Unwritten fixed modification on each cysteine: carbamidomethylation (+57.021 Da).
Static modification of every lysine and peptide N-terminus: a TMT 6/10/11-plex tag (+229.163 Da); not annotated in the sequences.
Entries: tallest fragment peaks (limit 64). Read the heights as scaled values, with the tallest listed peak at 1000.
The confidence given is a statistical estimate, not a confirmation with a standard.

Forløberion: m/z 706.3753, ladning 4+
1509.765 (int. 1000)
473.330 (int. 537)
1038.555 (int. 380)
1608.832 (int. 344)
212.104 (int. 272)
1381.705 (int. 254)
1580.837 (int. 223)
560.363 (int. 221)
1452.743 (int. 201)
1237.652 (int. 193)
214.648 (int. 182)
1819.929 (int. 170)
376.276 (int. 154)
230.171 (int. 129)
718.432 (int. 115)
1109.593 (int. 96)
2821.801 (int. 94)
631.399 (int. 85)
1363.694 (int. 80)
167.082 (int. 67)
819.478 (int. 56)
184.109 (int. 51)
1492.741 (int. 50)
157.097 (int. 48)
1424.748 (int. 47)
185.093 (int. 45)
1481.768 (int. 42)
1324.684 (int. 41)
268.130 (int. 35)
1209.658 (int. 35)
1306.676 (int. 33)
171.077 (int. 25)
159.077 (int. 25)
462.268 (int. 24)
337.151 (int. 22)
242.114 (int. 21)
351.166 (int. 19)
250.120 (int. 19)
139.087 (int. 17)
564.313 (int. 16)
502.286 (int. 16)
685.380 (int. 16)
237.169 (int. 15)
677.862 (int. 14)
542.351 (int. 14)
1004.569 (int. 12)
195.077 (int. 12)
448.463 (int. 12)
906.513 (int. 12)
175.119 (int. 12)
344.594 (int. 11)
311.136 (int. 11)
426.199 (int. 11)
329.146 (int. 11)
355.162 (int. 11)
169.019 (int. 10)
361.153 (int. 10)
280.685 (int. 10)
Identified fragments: 376.276 y_1 +K, 473.330 y_2 +P, 237.169 y_2^2, 560.363 y_3 +S, 280.685 y_3^2, 631.399 y_4 +A, 718.432 y_5 +S, 819.478 y_6 +T, 906.513 y_7 +S, 502.286 y_8^2 +P, 462.268 b_6^2, 1038.555 b_7 +D, 1109.593 b_8 +A, 1237.652 b_9 +Q, 1324.684 b_10 +S, 1381.705 b_11 +G, 1452.743 b_12 +A, 1509.765 b_13 +G, 1608.832 b_14 +V, 1819.929 b_16 +PN, 542.351 y_3-18, 1306.676 b_10-18, 1363.694 b_11-18, 1492.741 b_13-17, 1209.658 a_9, 1424.748 a_12, 1481.768 a_13, 1580.837 a_14, 157.097 internal-GV, 159.077 internal-AS, 167.082 internal-PS-18, 184.109 internal-PN-28, 185.093 internal-PS, 212.104 internal-PN, 230.171 whole tag
Best hit: REHASIDAQSGAGVPNPSTSASPK
Posterior probability: 0.99
Mods: only the fixed ones; Chemical formula: C113[13C]8H198N34[15N]2O41; Calculated mass: 2821.4724 Da; Explained intensity: 89%; Protein match: NAD-dependent protein deacetylase sirtuin-2 (SIRT2, Q8IXJ6); Position in protein: 347-370; Species: Homo sapiens

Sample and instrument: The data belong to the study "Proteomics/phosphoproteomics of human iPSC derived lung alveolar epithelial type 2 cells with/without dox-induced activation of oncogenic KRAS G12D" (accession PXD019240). The analysed material came from Homo sapiens. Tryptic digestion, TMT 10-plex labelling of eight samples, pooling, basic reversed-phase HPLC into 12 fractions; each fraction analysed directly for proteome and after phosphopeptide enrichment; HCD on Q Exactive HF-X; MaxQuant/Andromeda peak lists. Conditions of this sample: strain: iPSC line with NKX2-1 GFP and SFTPC tdTomato reporters; material: iPSC-derived alveolar epithelial type 2 cells; genotype: doxycycline-inducible KRAS G12D in AAVS1; extract: whole proteome; tmt mix: doxycycline vs vehicle. The peptides come from proteins digested with trypsin. The mass spectrometer used for acquisition was Q Exactive HF-X. Fragments with a clear isotope pattern were recalculated as singly charged ions.